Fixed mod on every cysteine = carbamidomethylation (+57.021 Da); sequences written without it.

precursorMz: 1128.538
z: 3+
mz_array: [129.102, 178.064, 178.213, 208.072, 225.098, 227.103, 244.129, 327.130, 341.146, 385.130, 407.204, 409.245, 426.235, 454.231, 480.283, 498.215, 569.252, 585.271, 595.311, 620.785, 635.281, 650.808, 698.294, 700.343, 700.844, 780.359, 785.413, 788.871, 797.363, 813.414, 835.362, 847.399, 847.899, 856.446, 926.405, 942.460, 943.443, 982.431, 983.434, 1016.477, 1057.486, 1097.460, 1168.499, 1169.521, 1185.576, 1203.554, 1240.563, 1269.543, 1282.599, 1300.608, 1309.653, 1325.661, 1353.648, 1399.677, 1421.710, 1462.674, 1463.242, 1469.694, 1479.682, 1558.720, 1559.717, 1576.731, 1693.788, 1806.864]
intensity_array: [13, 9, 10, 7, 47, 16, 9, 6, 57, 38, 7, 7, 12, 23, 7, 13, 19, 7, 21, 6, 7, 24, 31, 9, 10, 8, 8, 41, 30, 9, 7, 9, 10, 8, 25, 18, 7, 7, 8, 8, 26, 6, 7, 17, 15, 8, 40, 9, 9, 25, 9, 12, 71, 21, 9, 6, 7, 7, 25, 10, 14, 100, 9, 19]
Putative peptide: no peptide assigned
Measured neutral mass: 3382.592 Da

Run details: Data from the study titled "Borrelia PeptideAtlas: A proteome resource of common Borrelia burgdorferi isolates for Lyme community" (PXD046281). Sample source (organism): Borreliella burgdorferi.